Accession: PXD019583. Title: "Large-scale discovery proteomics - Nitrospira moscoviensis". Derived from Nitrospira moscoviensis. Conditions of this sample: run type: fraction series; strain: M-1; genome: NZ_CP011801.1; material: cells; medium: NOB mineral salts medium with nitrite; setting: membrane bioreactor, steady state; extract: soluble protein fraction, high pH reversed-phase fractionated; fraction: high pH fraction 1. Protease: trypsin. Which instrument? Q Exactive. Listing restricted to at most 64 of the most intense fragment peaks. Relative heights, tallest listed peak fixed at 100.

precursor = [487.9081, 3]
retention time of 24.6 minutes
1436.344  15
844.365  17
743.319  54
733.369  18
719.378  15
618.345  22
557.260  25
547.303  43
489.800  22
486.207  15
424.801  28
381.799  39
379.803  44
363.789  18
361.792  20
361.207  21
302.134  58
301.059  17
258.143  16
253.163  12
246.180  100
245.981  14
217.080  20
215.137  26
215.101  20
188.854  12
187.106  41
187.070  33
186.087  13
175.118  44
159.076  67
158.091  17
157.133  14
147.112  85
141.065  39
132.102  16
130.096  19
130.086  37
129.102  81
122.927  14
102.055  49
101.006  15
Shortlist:
1) GELRDGDTASVDVK [very high]
Chemical formula: C59H100N18O25; Calculated mass: 1460.7107 Da; Intensity explained: 54%; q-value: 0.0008; Source protein: Chaperone protein ClpB (clpB, A0A0K2GCG7); Residues: 840-853; Protein's organism: Nitrospira moscoviensis; Measured neutral mass: 1460.702 Da
Interpreted peaks:
1436.344  15 <?>
844.365  17 <b8>
743.319  54 <b7>
733.369  18 <?>
719.378  15 <y7>
618.345  22 <y6>
557.260  25 <?>
547.303  43 <y5>
489.800  22 <?>
486.207  15 <?>
424.801  28 <?>
381.799  39 <?>
379.803  44 <?>
363.789  18 <?>
361.792  20 <?>
361.207  21 <y3>
302.134  58 <internal SVD>
301.059  17 <?>
258.143  16 <internal ASV>
253.163  12 <?>
246.180  100 <y2>
245.981  14 <?>
217.080  20 <?>
215.137  26 <?>
215.101  20 <?>
188.854  12 <?>
187.106  41 <?>
187.070  33 <b2>
186.087  13 <?>
175.118  44 <?>
159.076  67 <a2>
158.091  17 <?>
157.133  14 <?>
147.112  85 <y1>
141.065  39 <?>
132.102  16 <?>
130.096  19 <?>
130.086  37 <y1-NH3>
129.102  81 <y1-H2O>
122.927  14 <?>
102.055  49 <imm E>
101.006  15 <?>